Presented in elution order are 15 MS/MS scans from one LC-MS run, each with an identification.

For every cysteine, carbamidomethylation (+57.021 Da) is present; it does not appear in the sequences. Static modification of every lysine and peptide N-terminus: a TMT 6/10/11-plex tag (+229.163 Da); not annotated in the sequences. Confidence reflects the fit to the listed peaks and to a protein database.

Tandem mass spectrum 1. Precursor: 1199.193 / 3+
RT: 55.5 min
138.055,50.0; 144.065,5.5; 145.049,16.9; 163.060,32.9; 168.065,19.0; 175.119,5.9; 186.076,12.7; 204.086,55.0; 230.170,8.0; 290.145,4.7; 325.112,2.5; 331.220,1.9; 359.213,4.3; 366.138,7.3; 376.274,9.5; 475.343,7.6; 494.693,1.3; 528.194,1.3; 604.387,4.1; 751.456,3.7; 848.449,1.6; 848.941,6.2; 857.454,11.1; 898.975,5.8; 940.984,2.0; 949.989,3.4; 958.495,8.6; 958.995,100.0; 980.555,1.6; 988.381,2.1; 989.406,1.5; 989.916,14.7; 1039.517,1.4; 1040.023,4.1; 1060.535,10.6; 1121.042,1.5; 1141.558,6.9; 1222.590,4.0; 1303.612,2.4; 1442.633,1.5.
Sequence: ESNSSTQFEVK carrying about 1882 Da of N-glycan of unsettled composition (0.90)
Peak assignments: 376.274 = y1 +K | 475.343 = y2 +V | 604.387 = y3 +E | 751.456 = y4 +F | 980.555 = y6 +TQ | 359.213 = b1 +E | 331.220 = a1 | 138.055 = ox HexNAc fragment | 144.065 = ox HexNAc fragment | 168.065 = ox HexNAc-2H2O | 186.076 = ox HexNAc-H2O | 204.086 = ox HexNAc | 366.138 = ox HexHexNAc | 528.194 = ox Hex2HexNAc | 857.454 = Y0 2+ | 958.995 = Y1 2+ | 1060.535 = Y2 2+ | 1141.558 = Y3 2+ | 1222.590 = Y4 2+ | 1303.612 = Y5 2+ | 230.170 = intact tag

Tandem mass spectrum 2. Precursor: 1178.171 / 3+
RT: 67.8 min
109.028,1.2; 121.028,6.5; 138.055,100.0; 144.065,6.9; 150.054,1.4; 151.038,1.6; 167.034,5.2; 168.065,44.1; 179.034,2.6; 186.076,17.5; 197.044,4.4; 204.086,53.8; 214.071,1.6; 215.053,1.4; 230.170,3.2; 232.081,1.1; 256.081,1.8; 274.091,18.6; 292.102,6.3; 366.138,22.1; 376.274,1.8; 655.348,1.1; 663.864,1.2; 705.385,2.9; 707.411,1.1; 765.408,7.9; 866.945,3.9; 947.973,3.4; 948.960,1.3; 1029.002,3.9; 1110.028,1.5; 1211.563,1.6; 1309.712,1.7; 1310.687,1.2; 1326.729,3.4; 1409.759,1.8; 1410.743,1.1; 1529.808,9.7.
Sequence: FN[Glycan:HexNAc4Hex5NeuAc2]ETTEK with an M+1 precursor (0.90)
Explained intensity: 88%; Protein: Albumin domain-containing protein (AFM, A0ABI7XFI2); Residues: 401-407
Peak assignments: 376.274 = y1 +K | 707.411 = y4 +TTE | 138.055 = ox HexNAc fragment | 144.065 = ox HexNAc fragment | 168.065 = ox HexNAc-2H2O | 186.076 = ox HexNAc-H2O | 204.086 = ox HexNAc | 274.091 = ox NeuAc-H2O | 292.102 = ox NeuAc | 366.138 = ox HexHexNAc | 663.864 = Y0 2+ | 765.408 = Y1 2+ | 866.945 = Y2 2+ | 947.973 = Y3 2+ | 1029.002 = Y4 2+ | 1110.028 = Y5 2+ | 1326.729 = Y0 | 1529.808 = Y1 | 230.170 = intact tag

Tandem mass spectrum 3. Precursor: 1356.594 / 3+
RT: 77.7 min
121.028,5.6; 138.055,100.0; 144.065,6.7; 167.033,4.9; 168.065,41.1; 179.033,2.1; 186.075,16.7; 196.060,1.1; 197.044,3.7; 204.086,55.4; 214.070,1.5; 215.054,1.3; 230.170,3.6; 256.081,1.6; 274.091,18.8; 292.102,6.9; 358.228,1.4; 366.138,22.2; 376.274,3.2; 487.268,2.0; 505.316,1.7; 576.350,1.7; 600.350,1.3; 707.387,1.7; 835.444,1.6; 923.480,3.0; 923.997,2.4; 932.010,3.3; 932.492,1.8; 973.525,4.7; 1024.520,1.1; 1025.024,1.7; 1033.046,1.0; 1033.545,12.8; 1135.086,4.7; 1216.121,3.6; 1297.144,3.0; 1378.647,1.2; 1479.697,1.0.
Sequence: QELN[Glycan:HexNAc4Hex5NeuAc2]NSLQMAEK (0.90)
Explained intensity: 89%; Protein: Clusterin (CLU, A0ABI7ZKA1); Residues: 334-345
Peak assignments: 376.274 = y1 +K | 505.316 = y2 +E | 576.350 = y3 +A | 707.387 = y4 +M | 835.444 = y5 +Q | 358.228 = b1 +Q | 487.268 = b2 +E | 600.350 = b3 +L | 138.055 = ox HexNAc fragment | 144.065 = ox HexNAc fragment | 168.065 = ox HexNAc-2H2O | 186.075 = ox HexNAc-H2O | 204.086 = ox HexNAc | 274.091 = ox NeuAc-H2O | 292.102 = ox NeuAc | 366.138 = ox HexHexNAc | 932.010 = Y0 2+ | 1033.545 = Y1 2+ | 1135.086 = Y2 2+ | 1216.121 = Y3 2+ | 1297.144 = Y4 2+ | 230.170 = intact tag

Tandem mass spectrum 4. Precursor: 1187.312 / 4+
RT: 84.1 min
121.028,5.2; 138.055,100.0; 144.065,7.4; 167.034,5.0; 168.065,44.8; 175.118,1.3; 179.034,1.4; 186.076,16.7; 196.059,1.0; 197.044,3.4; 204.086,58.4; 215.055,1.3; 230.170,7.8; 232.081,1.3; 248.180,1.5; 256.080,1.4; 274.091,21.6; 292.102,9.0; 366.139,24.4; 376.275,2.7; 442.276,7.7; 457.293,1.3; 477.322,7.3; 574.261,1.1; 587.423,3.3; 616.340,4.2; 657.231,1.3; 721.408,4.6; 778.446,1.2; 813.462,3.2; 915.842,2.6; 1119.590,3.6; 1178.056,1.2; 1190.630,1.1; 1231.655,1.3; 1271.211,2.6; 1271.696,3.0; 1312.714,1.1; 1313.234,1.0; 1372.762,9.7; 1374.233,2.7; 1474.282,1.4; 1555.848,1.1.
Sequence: KVCPQCPLLAPLN[Glycan:HexNAc4Hex5NeuAc2]DTK (0.90)
Explained intensity: 87%; Protein: Alpha-2-HS-glycoprotein (AHSG, A0ABI7YYG7); Residues: 144-159
Peak assignments: 376.275 = y1 +K | 477.322 = y2 +T | 587.423 = b1 +K | 1231.655 = b6 | 616.340 = b6 2+ | 721.408 = b8 2+ +PL | 813.462 = b10 2+ +LA | 138.055 = ox HexNAc fragment | 144.065 = ox HexNAc fragment | 168.065 = ox HexNAc-2H2O | 186.076 = ox HexNAc-H2O | 204.086 = ox HexNAc | 274.091 = ox NeuAc-H2O | 292.102 = ox NeuAc | 366.139 = ox HexHexNAc | 657.231 = ox HexHexNAcNeuAc | 1271.211 = Y0 2+ | 1372.762 = Y1 2+ | 1474.282 = Y2 2+ | 230.170 = intact tag

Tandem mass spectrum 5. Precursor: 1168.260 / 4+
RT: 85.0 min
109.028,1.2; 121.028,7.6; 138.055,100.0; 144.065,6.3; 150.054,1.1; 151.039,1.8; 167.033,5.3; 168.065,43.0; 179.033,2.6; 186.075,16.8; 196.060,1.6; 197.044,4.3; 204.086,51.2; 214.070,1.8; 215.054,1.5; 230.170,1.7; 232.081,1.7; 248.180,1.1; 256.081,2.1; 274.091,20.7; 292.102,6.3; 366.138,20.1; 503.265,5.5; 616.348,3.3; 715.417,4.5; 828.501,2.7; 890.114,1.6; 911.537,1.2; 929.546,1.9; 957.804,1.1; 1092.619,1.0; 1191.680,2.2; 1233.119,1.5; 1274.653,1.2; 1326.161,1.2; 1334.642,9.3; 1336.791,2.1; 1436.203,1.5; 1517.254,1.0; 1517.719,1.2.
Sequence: SADLVLTYVGPQHVGN[Glycan:HexNAc4Hex5NeuAc2]YSCR (0.90)
Explained intensity: 86%; Protein: Ig-like domain-containing protein (A1BG, A0ABI8APP3); Residues: 460-479
Peak assignments: 503.265 = b3 +SAD | 616.348 = b4 +L | 715.417 = b5 +V | 828.501 = b6 +L | 929.546 = b7 +T | 1092.619 = b8 +Y | 1191.680 = b9 +V | 911.537 = b7-H2O | 138.055 = ox HexNAc fragment | 144.065 = ox HexNAc fragment | 168.065 = ox HexNAc-2H2O | 186.075 = ox HexNAc-H2O | 204.086 = ox HexNAc | 274.091 = ox NeuAc-H2O | 292.102 = ox NeuAc | 366.138 = ox HexHexNAc | 890.114 = Y1 3+ | 957.804 = Y2 3+ | 1233.119 = Y0 2+ | 1436.203 = Y2 2+ | 230.170 = intact tag

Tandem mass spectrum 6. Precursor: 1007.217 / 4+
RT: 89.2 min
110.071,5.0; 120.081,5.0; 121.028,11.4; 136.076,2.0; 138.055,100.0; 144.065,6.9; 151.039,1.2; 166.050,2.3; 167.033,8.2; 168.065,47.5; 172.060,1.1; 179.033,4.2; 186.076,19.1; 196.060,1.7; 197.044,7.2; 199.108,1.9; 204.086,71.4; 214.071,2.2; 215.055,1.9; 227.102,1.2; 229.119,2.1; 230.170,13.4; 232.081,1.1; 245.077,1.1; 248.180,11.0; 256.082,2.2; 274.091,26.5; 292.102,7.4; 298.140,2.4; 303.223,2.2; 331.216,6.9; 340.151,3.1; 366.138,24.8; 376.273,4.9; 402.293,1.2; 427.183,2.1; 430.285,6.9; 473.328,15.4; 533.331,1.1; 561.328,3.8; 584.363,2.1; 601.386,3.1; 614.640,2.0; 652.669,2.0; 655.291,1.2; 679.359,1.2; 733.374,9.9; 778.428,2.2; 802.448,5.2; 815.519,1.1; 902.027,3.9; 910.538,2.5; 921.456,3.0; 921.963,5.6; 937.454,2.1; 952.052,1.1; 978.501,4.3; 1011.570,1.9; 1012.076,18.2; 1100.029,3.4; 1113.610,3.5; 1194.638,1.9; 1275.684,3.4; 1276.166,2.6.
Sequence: FQSSVN[Glycan:HexNAc4Hex5NeuAc2]LTIQPK with an M+1 precursor (0.90)
Explained intensity: 72%; Protein: Anaphylatoxin-like domain-containing protein (A0ABI7X0R5); Residues: 115-126
Peak assignments: 376.273 = y1 +K | 473.328 = y2 +P | 601.386 = y3 +Q | 815.519 = y5 +TI | 679.359 = b4 | 778.428 = b5 +V | 584.363 = y3-NH3 | 138.055 = ox HexNAc fragment | 144.065 = ox HexNAc fragment | 168.065 = ox HexNAc-2H2O | 186.076 = ox HexNAc-H2O | 204.086 = ox HexNAc | 274.091 = ox NeuAc-H2O | 292.102 = ox NeuAc | 366.138 = ox HexHexNAc | 910.538 = Y0 2+ | 1012.076 = Y1 2+ | 1113.610 = Y2 2+ | 1194.638 = Y3 2+ | 120.081 = F immonium | 230.170 = intact tag

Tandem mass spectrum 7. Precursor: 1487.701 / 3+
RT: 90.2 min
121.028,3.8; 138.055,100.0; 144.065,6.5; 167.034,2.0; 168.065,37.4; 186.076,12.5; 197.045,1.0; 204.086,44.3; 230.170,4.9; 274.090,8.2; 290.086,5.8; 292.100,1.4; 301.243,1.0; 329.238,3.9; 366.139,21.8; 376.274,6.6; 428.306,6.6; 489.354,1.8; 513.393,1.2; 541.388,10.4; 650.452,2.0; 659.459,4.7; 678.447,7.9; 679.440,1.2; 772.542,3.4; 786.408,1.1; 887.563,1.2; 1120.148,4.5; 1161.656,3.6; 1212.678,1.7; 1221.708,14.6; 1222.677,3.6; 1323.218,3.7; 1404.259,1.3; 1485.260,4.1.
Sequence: VVLHPNYSNVDIGLIK, glycosylated (about 2222 Da of glycan, composition uncertain) (0.90)
Peak assignments: 376.274 = y1 +K | 489.354 = y2 +I | 659.459 = y4 +GL | 772.542 = y5 +I | 887.563 = y6 +D | 329.238 = b1 +V | 428.306 = b2 +V | 541.388 = b3 +L | 678.447 = b4 +H | 301.243 = a1 | 513.393 = a3 | 650.452 = a4 | 138.055 = ox HexNAc fragment | 144.065 = ox HexNAc fragment | 168.065 = ox HexNAc-2H2O | 186.076 = ox HexNAc-H2O | 204.086 = ox HexNAc | 274.090 = ox NeuAc-H2O | 292.100 = ox NeuAc | 366.139 = ox HexHexNAc | 1120.148 = Y0 2+ | 1221.708 = Y1 2+ | 1323.218 = Y2 2+ | 1404.259 = Y3 2+ | 230.170 = intact tag

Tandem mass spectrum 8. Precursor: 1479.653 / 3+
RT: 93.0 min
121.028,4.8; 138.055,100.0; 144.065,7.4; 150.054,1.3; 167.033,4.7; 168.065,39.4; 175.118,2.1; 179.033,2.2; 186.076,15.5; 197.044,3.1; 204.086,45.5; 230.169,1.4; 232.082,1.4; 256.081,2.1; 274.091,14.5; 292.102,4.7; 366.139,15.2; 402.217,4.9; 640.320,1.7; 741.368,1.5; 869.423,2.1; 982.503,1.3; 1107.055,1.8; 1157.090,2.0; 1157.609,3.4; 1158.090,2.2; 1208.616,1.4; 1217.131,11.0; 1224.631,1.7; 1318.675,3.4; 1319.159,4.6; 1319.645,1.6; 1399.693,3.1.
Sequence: GDTHTQILEGLGFN[Glycan:HexNAc4Hex5NeuAc2]LTER with an M+2 precursor (0.90)
Explained intensity: 87%; Protein: Serpin domain-containing protein (SERPINA4, A0ABI7Y024); Residues: 161-178
Peak assignments: 175.118 = y1 +R | 402.217 = b2 +GD | 640.320 = b4 +TH | 741.368 = b5 +T | 869.423 = b6 +Q | 982.503 = b7 +I | 1224.631 = b9 +LE | 138.055 = ox HexNAc fragment | 144.065 = ox HexNAc fragment | 168.065 = ox HexNAc-2H2O | 186.076 = ox HexNAc-H2O | 204.086 = ox HexNAc | 274.091 = ox NeuAc-H2O | 292.102 = ox NeuAc | 366.139 = ox HexHexNAc | 1217.131 = Y1 2+ | 1399.693 = Y3 2+ | 230.169 = intact tag

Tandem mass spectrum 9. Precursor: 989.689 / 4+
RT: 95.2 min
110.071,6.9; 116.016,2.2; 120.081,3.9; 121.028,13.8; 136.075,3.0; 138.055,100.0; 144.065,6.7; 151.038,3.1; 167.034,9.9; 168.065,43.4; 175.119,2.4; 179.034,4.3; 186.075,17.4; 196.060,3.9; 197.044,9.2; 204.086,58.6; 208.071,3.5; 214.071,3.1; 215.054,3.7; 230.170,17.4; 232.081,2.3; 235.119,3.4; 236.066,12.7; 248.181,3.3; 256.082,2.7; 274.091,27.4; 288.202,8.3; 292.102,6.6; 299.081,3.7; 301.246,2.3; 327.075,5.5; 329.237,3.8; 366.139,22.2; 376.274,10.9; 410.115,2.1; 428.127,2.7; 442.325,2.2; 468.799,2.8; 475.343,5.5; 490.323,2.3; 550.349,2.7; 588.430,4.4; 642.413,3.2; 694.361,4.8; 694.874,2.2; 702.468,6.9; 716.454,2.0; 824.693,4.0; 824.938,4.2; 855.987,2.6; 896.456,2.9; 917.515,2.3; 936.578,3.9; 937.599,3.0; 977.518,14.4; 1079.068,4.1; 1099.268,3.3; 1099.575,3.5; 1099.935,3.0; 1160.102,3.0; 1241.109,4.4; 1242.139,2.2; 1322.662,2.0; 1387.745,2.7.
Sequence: VIATYLN[Glycan:HexNAc4Hex5NeuAc2]ESQDLR (0.90)
Explained intensity: 64%; Protein: Histidine-rich glycoprotein (HRG, A0ABI7ZG80); Residues: 124-136
Peak assignments: 175.119 = y1 +R | 288.202 = y2 +L | 329.237 = b1 +V | 442.325 = b2 +I | 301.246 = a1 | 138.055 = ox HexNAc fragment | 144.065 = ox HexNAc fragment | 168.065 = ox HexNAc-2H2O | 186.075 = ox HexNAc-H2O | 204.086 = ox HexNAc | 274.091 = ox NeuAc-H2O | 292.102 = ox NeuAc | 366.139 = ox HexHexNAc | 977.518 = Y1 2+ | 1079.068 = Y2 2+ | 1160.102 = Y3 2+ | 1241.109 = Y4 2+ | 136.075 = Y immonium | 230.170 = intact tag

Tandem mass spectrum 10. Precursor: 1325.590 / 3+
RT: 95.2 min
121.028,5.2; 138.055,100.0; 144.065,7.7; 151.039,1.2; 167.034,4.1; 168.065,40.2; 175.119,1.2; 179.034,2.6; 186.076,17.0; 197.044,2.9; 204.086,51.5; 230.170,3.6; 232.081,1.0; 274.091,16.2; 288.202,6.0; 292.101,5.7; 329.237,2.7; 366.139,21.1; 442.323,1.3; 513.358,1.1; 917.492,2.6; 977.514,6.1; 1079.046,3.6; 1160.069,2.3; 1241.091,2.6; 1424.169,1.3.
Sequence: VIATYLNESQDLR with an N-glycan of about 2223 Da, composition not settled, taking the precursor as the M+1 isotope peak (0.90)
Peak assignments: 175.119 = y1 +R | 288.202 = y2 +L | 329.237 = b1 +V | 442.323 = b2 +I | 513.358 = b3 +A | 138.055 = ox HexNAc fragment | 144.065 = ox HexNAc fragment | 168.065 = ox HexNAc-2H2O | 186.076 = ox HexNAc-H2O | 204.086 = ox HexNAc | 366.139 = ox HexHexNAc | 977.514 = Y1 2+ | 1079.046 = Y2 2+ | 1160.069 = Y3 2+ | 230.170 = intact tag

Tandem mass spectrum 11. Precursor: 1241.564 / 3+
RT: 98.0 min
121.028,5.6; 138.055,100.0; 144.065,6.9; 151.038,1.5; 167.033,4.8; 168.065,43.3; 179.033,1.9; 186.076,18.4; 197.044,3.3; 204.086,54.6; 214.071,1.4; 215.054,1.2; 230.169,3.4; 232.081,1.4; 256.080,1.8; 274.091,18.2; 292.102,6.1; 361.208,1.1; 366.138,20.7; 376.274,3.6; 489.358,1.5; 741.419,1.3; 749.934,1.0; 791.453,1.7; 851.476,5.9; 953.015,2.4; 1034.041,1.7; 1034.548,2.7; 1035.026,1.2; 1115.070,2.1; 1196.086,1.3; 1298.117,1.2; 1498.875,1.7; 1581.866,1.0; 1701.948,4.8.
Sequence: MFNTSSLLK, glycosylated (about 2223 Da of glycan, composition uncertain), taking the precursor as the M+1 isotope peak (0.90)
Peak assignments: 376.274 = y1 +K | 489.358 = y2 +L | 361.208 = b1 +M | 138.055 = ox HexNAc fragment | 144.065 = ox HexNAc fragment | 168.065 = ox HexNAc-2H2O | 186.076 = ox HexNAc-H2O | 204.086 = ox HexNAc | 366.138 = ox HexHexNAc | 749.934 = Y0 2+ | 851.476 = Y1 2+ | 953.015 = Y2 2+ | 1034.041 = Y3 2+ | 1115.070 = Y4 2+ | 1196.086 = Y5 2+ | 1498.875 = Y0 | 1701.948 = Y1 | 230.169 = intact tag | 1034.548 = Y3 2+ M+1

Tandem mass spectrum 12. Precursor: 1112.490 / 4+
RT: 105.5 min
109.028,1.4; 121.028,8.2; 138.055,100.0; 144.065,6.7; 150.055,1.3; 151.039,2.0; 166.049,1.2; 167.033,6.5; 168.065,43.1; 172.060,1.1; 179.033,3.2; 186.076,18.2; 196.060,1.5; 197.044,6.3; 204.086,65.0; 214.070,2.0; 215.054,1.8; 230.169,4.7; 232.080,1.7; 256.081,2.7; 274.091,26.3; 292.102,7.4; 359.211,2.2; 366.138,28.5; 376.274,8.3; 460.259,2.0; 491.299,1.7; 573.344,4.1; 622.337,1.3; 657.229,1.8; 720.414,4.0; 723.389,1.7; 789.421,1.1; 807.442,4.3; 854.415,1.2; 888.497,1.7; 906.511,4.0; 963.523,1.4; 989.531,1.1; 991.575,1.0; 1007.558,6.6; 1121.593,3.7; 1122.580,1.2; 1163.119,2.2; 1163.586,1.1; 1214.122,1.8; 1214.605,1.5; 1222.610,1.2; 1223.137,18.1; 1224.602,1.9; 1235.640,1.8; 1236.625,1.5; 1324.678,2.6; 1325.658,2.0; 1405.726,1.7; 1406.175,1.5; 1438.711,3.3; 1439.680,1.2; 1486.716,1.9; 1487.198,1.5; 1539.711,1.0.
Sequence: ETLFSVTPGLN[Glycan:HexNAc4Hex5NeuAc2]MTMDK (0.90)
Explained intensity: 84%; Protein: Inter-alpha-trypsin inhibitor heavy chain 4 (ITIH4, A0ABI7XZM6); Residues: 874-889
Peak assignments: 376.274 = y1 +K | 491.299 = y2 +D | 622.337 = y3 +M | 723.389 = y4 +T | 1235.640 = y9 | 359.211 = b1 +E | 460.259 = b2 +T | 573.344 = b3 +L | 720.414 = b4 +F | 807.442 = b5 +S | 906.511 = b6 +V | 1007.558 = b7 +T | 789.421 = b5-H2O | 888.497 = b6-H2O | 138.055 = ox HexNAc fragment | 144.065 = ox HexNAc fragment | 168.065 = ox HexNAc-2H2O | 186.076 = ox HexNAc-H2O | 204.086 = ox HexNAc | 274.091 = ox NeuAc-H2O | 292.102 = ox NeuAc | 366.138 = ox HexHexNAc | 657.229 = ox HexHexNAcNeuAc | 1121.593 = Y0 2+ | 1223.137 = Y1 2+ | 1324.678 = Y2 2+ | 1486.716 = Y4 2+ | 230.169 = intact tag

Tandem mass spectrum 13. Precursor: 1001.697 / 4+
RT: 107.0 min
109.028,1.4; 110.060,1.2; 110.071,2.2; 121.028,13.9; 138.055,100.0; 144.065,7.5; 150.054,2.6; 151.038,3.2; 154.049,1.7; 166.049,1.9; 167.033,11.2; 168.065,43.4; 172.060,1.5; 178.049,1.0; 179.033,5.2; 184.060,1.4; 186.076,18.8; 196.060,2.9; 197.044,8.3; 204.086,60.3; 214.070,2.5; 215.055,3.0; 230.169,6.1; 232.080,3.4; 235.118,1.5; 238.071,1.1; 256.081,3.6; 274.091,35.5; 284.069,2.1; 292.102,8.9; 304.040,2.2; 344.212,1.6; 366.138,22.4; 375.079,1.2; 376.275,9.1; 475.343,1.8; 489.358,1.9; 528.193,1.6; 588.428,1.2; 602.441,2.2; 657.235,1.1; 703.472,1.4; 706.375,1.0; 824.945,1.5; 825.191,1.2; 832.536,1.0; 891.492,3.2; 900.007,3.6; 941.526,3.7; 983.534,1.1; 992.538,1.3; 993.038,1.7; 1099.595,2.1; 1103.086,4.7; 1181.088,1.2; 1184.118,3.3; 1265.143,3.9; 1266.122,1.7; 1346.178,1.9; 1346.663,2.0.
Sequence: NTNFN[Glycan:HexNAc4Hex5NeuAc2]FTELLK (0.90)
Explained intensity: 76%
Peak assignments: 376.275 = y1 +K | 489.358 = y2 +L | 602.441 = y3 +L | 832.536 = y5 +TE | 344.212 = b1 +N | 706.375 = b4 +TNF | 138.055 = ox HexNAc fragment | 144.065 = ox HexNAc fragment | 168.065 = ox HexNAc-2H2O | 186.076 = ox HexNAc-H2O | 204.086 = ox HexNAc | 274.091 = ox NeuAc-H2O | 292.102 = ox NeuAc | 366.138 = ox HexHexNAc | 528.193 = ox Hex2HexNAc | 657.235 = ox HexHexNAcNeuAc | 900.007 = Y0 2+ | 1103.086 = Y2 2+ | 1184.118 = Y3 2+ | 1265.143 = Y4 2+ | 1346.178 = Y5 2+ | 230.169 = intact tag

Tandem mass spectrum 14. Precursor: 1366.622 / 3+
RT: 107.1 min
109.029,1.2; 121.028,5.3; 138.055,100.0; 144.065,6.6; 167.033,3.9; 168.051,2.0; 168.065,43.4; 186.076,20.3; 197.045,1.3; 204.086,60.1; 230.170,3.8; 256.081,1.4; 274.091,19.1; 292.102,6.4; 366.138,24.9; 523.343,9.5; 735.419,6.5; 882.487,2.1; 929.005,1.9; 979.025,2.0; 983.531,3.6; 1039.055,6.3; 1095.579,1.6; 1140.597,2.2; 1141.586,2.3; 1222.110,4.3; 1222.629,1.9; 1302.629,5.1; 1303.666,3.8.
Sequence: NYTGIITFPDFK with an N-glycan of about 2223 Da, composition not settled, taking the precursor as the M+1 isotope peak (0.90)
Peak assignments: 523.343 = y2 +FK | 735.419 = y4 +PD | 882.487 = y5 +F | 983.531 = y6 +T | 138.055 = ox HexNAc fragment | 144.065 = ox HexNAc fragment | 168.065 = ox HexNAc-2H2O | 186.076 = ox HexNAc-H2O | 204.086 = ox HexNAc | 366.138 = ox HexHexNAc | 1039.055 = Y1 2+ | 1140.597 = Y2 2+ | 230.170 = intact tag

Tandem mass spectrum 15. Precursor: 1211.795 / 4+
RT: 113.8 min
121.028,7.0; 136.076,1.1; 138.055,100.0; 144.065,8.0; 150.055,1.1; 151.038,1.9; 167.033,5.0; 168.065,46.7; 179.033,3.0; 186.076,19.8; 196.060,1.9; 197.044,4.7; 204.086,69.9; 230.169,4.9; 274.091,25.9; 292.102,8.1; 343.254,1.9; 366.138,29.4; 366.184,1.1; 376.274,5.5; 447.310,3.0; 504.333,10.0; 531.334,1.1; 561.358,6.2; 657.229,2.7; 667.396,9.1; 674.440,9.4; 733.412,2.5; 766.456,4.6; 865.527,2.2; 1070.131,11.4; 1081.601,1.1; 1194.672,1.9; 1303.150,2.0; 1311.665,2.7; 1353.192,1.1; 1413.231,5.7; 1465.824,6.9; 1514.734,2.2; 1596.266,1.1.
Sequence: SITFNETYQDISEVVYGAK plus an N-glycan near 2222 Da; its composition is open (0.90)
Peak assignments: 376.274 = y1 +K | 447.310 = y2 +A | 504.333 = y3 +G | 667.396 = y4 +Y | 766.456 = y5 +V | 865.527 = y6 +V | 1081.601 = y8 +SE | 1194.672 = y9 +I | 531.334 = b3 +SIT | 138.055 = ox HexNAc fragment | 144.065 = ox HexNAc fragment | 168.065 = ox HexNAc-2H2O | 186.076 = ox HexNAc-H2O | 204.086 = ox HexNAc | 274.091 = ox NeuAc-H2O | 292.102 = ox NeuAc | 366.138 = ox HexHexNAc | 657.229 = ox HexHexNAcNeuAc | 1311.665 = Y0 2+ | 1413.231 = Y1 2+ | 136.076 = Y immonium | 230.169 = intact tag

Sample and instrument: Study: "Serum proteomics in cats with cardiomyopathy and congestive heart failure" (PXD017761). The sample derives from Felis catus. The sample: material: serum. The protease here was trypsin. The mass spectrometer used for acquisition was Q Exactive.